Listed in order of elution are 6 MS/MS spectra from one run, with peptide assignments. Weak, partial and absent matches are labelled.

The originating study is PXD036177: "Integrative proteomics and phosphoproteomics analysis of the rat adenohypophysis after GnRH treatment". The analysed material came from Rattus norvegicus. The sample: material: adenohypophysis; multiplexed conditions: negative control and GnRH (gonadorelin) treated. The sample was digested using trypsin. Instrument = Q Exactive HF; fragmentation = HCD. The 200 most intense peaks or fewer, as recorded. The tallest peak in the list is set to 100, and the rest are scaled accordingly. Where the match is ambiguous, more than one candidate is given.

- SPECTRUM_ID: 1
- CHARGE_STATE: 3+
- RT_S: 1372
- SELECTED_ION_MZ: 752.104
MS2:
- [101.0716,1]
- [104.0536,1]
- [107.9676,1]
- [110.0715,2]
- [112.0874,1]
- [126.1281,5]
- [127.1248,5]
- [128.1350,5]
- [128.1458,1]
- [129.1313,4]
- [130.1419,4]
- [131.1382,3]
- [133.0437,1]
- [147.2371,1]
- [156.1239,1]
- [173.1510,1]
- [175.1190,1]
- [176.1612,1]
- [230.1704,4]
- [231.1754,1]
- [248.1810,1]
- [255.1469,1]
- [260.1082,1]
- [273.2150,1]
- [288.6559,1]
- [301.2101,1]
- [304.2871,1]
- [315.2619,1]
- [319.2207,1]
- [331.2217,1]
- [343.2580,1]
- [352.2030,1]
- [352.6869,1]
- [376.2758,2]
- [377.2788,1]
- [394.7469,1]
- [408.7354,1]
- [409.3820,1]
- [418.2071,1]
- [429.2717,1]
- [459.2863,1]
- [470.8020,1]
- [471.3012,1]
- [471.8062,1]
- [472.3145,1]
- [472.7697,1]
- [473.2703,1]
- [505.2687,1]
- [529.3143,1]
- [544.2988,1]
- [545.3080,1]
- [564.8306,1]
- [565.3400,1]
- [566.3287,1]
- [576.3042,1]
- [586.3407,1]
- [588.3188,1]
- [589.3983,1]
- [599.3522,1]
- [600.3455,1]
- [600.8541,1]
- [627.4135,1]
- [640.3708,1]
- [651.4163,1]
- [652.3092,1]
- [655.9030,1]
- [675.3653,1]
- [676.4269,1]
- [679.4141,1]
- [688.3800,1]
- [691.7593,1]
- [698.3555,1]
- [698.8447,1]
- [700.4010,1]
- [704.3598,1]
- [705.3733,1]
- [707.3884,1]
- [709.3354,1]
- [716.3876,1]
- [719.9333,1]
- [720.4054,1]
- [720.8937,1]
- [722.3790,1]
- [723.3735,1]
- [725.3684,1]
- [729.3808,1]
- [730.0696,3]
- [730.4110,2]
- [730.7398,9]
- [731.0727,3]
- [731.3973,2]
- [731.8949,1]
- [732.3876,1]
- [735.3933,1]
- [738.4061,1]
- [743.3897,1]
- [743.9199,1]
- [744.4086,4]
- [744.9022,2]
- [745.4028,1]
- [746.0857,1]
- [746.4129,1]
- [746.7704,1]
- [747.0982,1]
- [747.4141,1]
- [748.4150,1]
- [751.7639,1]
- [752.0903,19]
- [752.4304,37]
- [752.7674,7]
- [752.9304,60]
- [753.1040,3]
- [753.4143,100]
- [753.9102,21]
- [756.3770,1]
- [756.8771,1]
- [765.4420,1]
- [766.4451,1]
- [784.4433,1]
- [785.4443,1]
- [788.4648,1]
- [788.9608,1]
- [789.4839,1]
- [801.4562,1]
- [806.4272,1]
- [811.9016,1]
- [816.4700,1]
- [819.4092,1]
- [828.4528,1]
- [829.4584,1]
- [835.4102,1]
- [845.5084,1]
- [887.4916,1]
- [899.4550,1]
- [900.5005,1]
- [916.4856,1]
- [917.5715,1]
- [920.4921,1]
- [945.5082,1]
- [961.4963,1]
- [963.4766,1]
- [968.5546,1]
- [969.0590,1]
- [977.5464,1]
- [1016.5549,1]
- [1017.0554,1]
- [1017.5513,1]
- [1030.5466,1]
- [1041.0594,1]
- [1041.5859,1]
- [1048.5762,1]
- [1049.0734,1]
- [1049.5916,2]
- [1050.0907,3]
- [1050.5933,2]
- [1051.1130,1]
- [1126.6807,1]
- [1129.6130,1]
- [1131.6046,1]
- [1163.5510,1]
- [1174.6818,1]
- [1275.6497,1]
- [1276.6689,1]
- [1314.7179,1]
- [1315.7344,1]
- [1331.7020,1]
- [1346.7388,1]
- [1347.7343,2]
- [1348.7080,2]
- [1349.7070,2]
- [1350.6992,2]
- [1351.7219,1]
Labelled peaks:
ion	m/z
Q immonium	101.0716
M immonium	104.0536
R-NH3 immonium	112.0874
tag reporter	126.1281
tag reporter	127.1248
tag reporter	128.1350
tag reporter	129.1313
tag reporter	130.1419
tag reporter	131.1382
y1	175.1190
intact tag	230.1704
intact tag iso1	231.1754
a1	273.2150
b1	301.2101
y2	331.2217
y7++	408.7354
b2	429.2717
b8++	651.4163
b9++	719.9333
precursor-NH3+++	746.4129
b10++	785.4443
y7	816.4700
y15-H2O++	968.5546
y15-NH3++	969.0590
y15++	977.5464
Shortlist: {"[TMT6plex]-AQIFLK[TMT6plex]AADMLSGPRR + a sodium ion in place of a proton (+21.982 Da) (site open)": "40%"}

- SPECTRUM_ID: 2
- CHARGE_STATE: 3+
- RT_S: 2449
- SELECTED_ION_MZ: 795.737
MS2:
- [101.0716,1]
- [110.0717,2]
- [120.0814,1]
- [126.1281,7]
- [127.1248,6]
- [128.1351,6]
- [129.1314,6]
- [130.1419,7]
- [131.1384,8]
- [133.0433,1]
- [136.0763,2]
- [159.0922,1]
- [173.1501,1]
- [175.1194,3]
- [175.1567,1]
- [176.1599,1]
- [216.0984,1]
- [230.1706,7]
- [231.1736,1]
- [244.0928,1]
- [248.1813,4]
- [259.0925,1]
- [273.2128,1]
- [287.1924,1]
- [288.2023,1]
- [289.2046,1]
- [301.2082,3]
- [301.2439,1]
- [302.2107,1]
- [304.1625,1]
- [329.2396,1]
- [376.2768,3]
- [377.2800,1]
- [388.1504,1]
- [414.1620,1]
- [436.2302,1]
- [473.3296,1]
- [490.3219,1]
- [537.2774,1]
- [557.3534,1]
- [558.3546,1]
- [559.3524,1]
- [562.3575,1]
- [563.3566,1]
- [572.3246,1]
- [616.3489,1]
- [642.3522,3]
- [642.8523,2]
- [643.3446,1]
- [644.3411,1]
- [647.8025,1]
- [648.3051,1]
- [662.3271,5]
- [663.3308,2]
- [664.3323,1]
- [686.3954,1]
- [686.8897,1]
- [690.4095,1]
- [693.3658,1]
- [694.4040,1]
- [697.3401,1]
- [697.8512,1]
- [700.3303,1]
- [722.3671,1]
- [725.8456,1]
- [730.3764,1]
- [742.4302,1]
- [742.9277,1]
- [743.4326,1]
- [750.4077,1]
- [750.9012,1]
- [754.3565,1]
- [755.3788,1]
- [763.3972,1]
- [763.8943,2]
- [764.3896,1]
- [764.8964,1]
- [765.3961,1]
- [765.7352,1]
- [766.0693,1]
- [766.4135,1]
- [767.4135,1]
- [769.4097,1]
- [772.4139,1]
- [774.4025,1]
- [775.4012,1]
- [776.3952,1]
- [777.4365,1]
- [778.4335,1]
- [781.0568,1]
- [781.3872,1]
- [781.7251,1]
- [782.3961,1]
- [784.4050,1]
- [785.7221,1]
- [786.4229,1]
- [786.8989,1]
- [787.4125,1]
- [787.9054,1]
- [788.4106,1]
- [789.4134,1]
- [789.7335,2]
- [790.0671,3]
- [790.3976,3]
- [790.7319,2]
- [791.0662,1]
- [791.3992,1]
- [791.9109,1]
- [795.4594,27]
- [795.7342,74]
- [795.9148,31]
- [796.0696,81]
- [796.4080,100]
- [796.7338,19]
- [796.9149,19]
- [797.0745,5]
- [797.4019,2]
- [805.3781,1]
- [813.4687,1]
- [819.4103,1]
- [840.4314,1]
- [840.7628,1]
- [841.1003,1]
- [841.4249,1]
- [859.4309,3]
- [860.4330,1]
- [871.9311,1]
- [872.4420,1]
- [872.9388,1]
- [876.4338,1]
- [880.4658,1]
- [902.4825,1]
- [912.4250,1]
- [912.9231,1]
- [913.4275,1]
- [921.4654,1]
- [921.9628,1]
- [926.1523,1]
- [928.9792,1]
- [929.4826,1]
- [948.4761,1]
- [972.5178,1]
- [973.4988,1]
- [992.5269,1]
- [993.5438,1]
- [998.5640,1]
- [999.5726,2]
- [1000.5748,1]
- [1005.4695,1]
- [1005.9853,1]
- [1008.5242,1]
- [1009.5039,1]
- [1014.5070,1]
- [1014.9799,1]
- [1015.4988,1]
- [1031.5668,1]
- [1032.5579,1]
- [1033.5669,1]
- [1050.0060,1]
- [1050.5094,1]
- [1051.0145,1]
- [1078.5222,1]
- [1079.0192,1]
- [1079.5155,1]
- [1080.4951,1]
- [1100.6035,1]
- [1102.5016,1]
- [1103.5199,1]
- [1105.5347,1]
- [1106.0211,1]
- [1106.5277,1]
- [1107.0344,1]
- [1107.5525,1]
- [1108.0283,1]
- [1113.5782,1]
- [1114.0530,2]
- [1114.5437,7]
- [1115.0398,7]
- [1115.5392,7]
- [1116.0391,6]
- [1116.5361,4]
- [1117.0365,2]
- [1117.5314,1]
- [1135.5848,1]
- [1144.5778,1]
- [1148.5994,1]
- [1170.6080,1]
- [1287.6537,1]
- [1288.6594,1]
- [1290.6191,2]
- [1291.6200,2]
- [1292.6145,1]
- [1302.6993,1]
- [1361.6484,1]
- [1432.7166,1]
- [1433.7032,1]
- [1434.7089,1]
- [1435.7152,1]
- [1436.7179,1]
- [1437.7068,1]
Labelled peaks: none
Shortlist: none found

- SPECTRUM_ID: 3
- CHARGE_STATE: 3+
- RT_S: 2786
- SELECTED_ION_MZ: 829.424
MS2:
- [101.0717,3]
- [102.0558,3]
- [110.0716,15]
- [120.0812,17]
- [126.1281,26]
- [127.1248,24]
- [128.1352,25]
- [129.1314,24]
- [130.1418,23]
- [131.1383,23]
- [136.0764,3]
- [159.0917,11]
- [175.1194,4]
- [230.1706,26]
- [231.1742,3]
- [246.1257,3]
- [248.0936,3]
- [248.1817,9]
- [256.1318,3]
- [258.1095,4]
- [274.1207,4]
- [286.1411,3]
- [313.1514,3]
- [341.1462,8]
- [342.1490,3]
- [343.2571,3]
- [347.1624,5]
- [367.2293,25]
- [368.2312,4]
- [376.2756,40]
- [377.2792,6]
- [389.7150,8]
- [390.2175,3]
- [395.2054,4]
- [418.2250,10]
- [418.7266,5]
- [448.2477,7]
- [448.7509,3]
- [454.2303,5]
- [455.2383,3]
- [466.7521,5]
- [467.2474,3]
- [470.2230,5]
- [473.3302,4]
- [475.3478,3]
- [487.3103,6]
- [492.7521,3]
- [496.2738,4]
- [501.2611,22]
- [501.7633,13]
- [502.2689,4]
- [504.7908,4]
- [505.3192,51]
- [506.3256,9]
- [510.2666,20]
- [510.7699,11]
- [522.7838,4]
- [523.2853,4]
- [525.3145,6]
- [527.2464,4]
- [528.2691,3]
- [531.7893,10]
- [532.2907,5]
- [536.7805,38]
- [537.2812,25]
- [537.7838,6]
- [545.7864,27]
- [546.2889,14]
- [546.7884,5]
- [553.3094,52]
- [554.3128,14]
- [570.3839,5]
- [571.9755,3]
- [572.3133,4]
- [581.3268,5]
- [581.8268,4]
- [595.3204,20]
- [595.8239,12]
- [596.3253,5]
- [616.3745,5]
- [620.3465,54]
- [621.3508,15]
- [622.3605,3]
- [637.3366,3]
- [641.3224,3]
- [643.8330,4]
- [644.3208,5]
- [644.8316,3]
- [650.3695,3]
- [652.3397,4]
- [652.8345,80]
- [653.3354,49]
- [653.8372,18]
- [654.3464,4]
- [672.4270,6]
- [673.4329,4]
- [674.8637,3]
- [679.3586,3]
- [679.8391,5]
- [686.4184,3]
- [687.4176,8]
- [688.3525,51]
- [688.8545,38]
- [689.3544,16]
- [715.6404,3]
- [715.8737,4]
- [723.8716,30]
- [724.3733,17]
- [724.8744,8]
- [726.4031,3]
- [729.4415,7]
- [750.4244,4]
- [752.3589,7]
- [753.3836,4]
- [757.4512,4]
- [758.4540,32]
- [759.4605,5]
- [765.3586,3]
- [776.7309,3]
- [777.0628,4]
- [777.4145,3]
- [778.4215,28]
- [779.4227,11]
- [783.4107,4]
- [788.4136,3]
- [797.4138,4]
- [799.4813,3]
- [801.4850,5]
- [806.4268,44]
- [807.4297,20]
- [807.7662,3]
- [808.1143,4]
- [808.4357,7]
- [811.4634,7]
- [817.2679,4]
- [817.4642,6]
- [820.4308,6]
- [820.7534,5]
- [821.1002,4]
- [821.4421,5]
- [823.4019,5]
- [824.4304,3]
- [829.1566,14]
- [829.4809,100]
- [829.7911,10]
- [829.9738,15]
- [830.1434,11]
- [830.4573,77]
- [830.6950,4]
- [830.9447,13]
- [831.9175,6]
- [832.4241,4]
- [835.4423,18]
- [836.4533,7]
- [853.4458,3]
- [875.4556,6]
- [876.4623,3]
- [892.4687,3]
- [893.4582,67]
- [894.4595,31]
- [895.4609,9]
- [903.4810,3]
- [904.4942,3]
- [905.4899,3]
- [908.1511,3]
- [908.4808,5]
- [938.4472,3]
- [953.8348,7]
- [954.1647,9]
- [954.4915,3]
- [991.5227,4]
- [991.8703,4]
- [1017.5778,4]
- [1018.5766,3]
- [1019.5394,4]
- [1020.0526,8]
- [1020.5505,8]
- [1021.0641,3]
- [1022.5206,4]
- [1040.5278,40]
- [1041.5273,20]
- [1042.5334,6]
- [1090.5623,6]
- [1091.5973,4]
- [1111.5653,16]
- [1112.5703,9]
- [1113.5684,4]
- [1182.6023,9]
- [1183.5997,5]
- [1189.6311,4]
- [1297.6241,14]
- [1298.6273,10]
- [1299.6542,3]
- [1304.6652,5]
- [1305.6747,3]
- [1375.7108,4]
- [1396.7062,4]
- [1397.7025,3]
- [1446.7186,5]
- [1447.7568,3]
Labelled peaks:
ion	m/z
Q immonium	101.0717
E immonium	102.0558
H immonium	110.0716
F immonium	120.0812
tag reporter	126.1281
tag reporter	127.1248
tag reporter	128.1352
tag reporter	129.1314
tag reporter	130.1418
tag reporter	131.1383
W immonium	159.0917
intact tag	230.1706
intact tag iso1	231.1742
internal SW-CO	246.1257
internal PSA	256.1318
internal DAA	258.1095
internal SW	274.1207
internal AVD	286.1411
internal GPSA	313.1514
b1	367.2293
b1 iso1	368.2312
y1	376.2756
y1 iso1	377.2792
b4++	389.7150
b4++ iso1	390.2175
y4-NH3++	395.2054
b5++	418.2250
b5++ iso1	418.7266
b6++	466.7521
internal PSAVD	470.2230
y2-H2O	487.3103
b7-H2O++	501.2611
b7-H2O++ iso1	501.7633
b7-H2O++ iso2	502.2689
y2	505.3192
y2 iso1	506.3256
b7++	510.2666
b7++ iso1	510.7699
a2	525.3145
b8-H2O++	536.7805
b8-H2O++ iso1	537.2812
b8-H2O++ iso2	537.7838
b8++	545.7864
b8++ iso1	546.2889
b8++ iso2	546.7884
b2	553.3094
b2 iso1	554.3128
b9++	595.3204
b9++ iso1	595.8239
b9++ iso2	596.3253
y3	620.3465
y3 iso1	621.3508
b10-H2O++	643.8330
b10-NH3++	644.3208
b10++	652.8345
b10++ iso1	653.3354
b10++ iso2	653.8372
b11-NH3++	679.8391
b11++	688.3525
b11++ iso1	688.8545
b11++ iso2	689.3544
b12++	723.8716
b12++ iso1	724.3733
b12++ iso2	724.8744
a4	750.4244
b4	778.4215
b4 iso1	779.4227
y4-H2O	788.4136
y4	806.4268
y4 iso1	807.4297
y4 iso2	808.4357
b14-H2O++	831.9175
b14-H2O++ iso1	832.4241
b5	835.4423
y5-H2O	875.4556
y5-H2O iso1	876.4623
y5	893.4582
y5 iso1	894.4595
y5 iso2	895.4609
y6-H2O	1022.5206
y6	1040.5278
y6 iso1	1041.5273
y6 iso2	1042.5334
b8	1090.5623
y7	1111.5653
y7 iso1	1112.5703
y7 iso2	1113.5684
y8	1182.6023
y8 iso1	1183.5997
b9	1189.6311
y9	1297.6241
y9 iso1	1298.6273
b10	1304.6652
b10 iso1	1305.6747
b11	1375.7108
y10	1396.7062
y10 iso1	1397.7025
Shortlist: {"[TMT6plex]-HWPQGPSAVDAAFSWDEK[TMT6plex]": "99%"}

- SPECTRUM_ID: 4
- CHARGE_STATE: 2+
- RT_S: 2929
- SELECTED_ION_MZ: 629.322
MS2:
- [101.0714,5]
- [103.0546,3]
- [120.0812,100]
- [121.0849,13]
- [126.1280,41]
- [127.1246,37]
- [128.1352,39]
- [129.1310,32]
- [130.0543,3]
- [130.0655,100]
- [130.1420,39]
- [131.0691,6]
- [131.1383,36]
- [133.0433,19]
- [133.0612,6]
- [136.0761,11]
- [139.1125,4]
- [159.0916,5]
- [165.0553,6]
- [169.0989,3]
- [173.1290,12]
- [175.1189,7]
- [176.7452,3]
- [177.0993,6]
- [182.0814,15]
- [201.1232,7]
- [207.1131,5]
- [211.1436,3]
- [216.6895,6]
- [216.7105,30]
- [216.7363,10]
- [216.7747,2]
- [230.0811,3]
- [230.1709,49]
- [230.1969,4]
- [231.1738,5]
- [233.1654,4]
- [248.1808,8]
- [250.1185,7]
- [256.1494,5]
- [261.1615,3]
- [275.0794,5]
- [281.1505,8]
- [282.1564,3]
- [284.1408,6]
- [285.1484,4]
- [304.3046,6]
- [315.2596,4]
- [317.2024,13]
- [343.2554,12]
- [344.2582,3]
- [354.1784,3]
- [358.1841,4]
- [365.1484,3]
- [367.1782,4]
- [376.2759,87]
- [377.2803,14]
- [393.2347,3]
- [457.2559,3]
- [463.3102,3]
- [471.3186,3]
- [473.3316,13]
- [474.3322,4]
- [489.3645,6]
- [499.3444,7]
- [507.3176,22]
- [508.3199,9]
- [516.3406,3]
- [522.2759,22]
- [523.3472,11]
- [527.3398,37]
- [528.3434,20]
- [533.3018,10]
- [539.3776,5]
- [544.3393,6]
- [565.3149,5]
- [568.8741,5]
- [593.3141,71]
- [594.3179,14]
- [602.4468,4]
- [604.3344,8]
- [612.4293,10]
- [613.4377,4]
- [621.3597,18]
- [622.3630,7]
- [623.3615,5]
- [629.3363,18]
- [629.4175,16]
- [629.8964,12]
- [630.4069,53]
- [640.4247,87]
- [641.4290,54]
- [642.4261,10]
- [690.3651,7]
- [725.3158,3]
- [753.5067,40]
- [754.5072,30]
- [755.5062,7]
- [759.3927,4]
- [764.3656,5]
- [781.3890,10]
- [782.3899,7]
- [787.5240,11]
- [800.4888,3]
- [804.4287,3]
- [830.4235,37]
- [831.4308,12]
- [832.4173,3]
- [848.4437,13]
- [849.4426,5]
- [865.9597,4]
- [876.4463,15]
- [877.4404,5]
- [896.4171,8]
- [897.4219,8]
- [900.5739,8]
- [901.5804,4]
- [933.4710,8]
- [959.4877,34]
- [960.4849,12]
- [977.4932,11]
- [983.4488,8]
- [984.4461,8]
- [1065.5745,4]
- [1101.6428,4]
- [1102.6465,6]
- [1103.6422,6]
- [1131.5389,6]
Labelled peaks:
ion	m/z
tag reporter	126.1280
tag reporter	127.1246
tag reporter	128.1352
tag reporter	129.1310
tag reporter	130.1420
tag reporter	131.1383
Y immonium	136.0761
W immonium	159.0916
y1	182.0814
intact tag	230.1709
intact tag iso1	231.1738
y2	281.1505
y2 iso1	282.1564
b1	393.2347
b2	522.2759
a3	565.3149
b3	593.3141
b3 iso1	594.3179
b4	690.3651
b5	876.4463
b6-H2O	959.4877
b6-H2O iso1	960.4849
b6	977.4932
Shortlist: {"[TMT6plex]-YEAPWTVY": "99%"}

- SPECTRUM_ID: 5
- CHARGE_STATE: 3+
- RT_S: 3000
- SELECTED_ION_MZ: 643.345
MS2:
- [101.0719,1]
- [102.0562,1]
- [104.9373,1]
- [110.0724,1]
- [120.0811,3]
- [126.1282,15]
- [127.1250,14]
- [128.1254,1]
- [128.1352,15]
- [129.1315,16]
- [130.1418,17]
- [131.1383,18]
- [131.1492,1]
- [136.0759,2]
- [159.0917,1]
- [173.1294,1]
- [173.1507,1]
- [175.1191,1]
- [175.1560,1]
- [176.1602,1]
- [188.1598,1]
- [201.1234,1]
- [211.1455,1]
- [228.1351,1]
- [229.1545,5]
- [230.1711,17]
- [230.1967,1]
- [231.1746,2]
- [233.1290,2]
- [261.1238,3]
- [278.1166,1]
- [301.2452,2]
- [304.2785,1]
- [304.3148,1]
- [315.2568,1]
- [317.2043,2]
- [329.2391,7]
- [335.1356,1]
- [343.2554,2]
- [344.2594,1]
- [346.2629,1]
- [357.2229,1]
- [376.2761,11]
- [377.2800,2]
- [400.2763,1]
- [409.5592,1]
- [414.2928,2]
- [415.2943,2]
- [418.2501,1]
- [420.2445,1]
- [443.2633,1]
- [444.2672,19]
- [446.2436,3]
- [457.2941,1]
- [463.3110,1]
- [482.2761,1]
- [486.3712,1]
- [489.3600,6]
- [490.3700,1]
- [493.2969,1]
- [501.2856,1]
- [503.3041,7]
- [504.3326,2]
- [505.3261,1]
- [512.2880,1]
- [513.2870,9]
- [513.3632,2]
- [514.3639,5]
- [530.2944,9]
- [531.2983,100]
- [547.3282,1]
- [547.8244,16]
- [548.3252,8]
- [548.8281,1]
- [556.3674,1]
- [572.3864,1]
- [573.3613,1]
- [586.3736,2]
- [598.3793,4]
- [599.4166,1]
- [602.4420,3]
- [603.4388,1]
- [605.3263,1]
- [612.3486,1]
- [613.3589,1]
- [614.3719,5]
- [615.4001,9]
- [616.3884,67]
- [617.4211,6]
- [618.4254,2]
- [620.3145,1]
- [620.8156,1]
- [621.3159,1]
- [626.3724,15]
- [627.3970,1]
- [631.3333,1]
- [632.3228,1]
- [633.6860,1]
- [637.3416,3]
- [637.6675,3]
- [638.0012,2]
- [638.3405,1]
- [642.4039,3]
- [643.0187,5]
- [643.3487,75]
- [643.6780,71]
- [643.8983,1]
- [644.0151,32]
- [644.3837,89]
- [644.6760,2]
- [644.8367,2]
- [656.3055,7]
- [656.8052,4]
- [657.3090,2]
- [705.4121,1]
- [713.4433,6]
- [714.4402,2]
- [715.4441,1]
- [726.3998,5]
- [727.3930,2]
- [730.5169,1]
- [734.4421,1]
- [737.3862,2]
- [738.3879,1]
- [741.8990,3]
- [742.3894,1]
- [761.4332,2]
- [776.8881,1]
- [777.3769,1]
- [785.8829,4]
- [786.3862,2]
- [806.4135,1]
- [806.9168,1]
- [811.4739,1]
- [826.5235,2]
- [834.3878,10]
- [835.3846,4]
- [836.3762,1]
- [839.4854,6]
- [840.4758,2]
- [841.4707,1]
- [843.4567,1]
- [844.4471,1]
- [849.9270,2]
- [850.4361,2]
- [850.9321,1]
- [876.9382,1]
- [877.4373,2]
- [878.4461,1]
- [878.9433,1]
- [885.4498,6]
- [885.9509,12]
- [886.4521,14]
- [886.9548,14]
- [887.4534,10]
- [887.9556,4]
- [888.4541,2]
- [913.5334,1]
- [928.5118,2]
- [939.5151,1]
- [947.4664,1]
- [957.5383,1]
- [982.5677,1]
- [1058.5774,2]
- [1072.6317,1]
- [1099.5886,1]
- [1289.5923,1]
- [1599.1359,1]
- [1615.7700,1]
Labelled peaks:
ion	m/z
Q immonium	101.0719
E immonium	102.0562
tag reporter	126.1282
tag reporter	127.1250
tag reporter	128.1254
tag reporter	128.1352
tag reporter	129.1315
tag reporter	130.1418
tag reporter	131.1383
tag reporter	131.1492
W immonium	159.0917
intact tag	230.1711
intact tag iso1	231.1746
b1	317.2043
y1	376.2761
y1 iso1	377.2800
a2	418.2501
b2	446.2436
y6-H2O++	482.2761
y2	504.3326
y7++	547.8244
y7++ iso1	548.3252
y7++ iso2	548.8281
y8++	605.3263
y3	617.4211
y3 iso1	618.4254
b3	632.3228
precursor-H2O+++	637.3416
precursor-NH3+++	637.6675
precursor-NH3+++ iso1	638.0012
precursor-NH3+++ iso2	638.3405
precursor+++	643.3487
precursor+++ iso1	643.6780
precursor+++ iso2	644.0151
y4-NH3	737.3862
y4-NH3 iso1	738.3879
y10++	741.8990
y11++	806.4135
y11++ iso1	806.9168
b5	834.3878
b5 iso1	835.3846
b6	947.4664
Shortlist: {"[TMT6plex]-SEWSDLLNDLQK[TMT6plex] + a sodium ion in place of a proton (+21.982 Da) (site open)": "40%"}

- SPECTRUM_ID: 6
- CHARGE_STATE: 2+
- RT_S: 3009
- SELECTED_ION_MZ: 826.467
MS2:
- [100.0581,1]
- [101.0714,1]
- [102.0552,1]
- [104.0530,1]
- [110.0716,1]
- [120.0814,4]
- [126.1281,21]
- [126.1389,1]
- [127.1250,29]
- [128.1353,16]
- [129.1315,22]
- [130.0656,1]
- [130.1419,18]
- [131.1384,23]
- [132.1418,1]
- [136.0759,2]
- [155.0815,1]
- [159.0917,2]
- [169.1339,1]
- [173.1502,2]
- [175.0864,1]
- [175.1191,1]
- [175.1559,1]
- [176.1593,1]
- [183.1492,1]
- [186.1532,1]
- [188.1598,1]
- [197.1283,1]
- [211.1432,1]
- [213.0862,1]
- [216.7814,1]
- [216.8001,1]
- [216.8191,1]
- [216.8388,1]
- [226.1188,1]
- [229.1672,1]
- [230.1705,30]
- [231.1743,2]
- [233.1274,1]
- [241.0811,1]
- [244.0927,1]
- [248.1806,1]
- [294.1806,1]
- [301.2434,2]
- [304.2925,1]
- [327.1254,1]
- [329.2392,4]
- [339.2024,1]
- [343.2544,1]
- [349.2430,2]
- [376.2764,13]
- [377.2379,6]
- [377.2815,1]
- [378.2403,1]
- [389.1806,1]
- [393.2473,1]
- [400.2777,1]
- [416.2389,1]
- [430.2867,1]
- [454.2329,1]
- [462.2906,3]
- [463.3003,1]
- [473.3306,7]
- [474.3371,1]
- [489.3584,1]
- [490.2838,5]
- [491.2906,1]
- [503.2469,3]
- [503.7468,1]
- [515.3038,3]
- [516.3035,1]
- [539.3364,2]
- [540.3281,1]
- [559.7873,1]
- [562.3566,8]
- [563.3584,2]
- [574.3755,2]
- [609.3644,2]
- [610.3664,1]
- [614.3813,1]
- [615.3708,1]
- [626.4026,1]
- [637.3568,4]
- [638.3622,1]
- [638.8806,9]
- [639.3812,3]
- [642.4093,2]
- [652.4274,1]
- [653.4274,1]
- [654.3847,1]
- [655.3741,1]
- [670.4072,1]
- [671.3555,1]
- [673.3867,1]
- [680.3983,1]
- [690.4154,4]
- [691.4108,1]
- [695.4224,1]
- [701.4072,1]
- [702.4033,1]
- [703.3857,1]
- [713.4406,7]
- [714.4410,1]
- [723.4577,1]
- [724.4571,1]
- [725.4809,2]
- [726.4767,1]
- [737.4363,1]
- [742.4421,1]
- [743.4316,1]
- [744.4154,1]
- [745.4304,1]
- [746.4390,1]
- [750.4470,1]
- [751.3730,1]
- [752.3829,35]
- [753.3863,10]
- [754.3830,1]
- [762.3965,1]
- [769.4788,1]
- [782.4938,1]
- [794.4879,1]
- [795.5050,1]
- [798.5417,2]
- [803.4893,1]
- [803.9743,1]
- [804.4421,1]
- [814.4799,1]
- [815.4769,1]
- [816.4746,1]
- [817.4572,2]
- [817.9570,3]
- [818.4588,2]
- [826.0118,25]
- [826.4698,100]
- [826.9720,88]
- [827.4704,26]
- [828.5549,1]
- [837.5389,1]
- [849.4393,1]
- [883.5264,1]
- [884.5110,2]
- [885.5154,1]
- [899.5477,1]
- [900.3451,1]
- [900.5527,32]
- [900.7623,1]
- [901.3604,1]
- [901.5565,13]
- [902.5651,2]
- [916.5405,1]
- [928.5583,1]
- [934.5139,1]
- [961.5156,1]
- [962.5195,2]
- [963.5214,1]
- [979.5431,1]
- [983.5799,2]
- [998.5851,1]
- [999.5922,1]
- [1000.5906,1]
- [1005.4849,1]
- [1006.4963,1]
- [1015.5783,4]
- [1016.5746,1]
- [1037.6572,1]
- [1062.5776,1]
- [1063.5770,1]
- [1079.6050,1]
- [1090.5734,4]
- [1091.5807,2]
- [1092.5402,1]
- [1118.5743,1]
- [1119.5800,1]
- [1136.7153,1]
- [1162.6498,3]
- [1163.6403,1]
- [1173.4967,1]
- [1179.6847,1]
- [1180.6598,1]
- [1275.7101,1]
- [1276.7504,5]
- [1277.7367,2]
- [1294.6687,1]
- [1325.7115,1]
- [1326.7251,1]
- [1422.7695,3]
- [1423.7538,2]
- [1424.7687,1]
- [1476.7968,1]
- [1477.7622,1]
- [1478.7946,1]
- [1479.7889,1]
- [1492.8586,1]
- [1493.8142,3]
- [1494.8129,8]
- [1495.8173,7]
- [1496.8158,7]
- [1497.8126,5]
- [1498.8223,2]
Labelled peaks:
ion	m/z
Q immonium	101.0714
F immonium	120.0814
tag reporter	126.1281
tag reporter	127.1250
tag reporter	128.1353
tag reporter	129.1315
tag reporter	130.1419
tag reporter	131.1384
tag reporter iso1	132.1418
Y immonium	136.0759
W immonium	159.0917
internal PL-CO	183.1492
internal PL	211.1432
internal DP	213.0862
intact tag	230.1705
intact tag iso1	231.1743
internal PLQ	339.2024
y1	376.2764
y1 iso1	377.2815
internal DPLQ	454.2329
a2	462.2906
b2	490.2838
b2 iso1	491.2906
y2	562.3566
y2 iso1	563.3584
a3	609.3644
a3 iso1	610.3664
b3	637.3568
b3 iso1	638.3622
y3-NH3	673.3867
y3	690.4154
b4	752.3829
b4 iso1	753.3863
b4 iso2	754.3830
precursor-H2O++	817.4572
precursor-NH3++	817.9570
precursor-NH3++ iso1	818.4588
precursor++	826.4698
precursor++ iso1	826.9720
precursor++ iso2	827.4704
b5	849.4393
y5-NH3	883.5264
y5	900.5527
y5 iso1	901.5565
y5 iso2	902.5651
b6	962.5195
b6 iso1	963.5214
y6	1015.5783
y6 iso1	1016.5746
a7	1062.5776
a7 iso1	1063.5770
b7	1090.5734
b7 iso1	1091.5807
y7	1162.6498
y8	1325.7115
y8 iso1	1326.7251
Shortlist: {"[TMT6plex]-PYFDPLQWK[TMT6plex]": "99%"}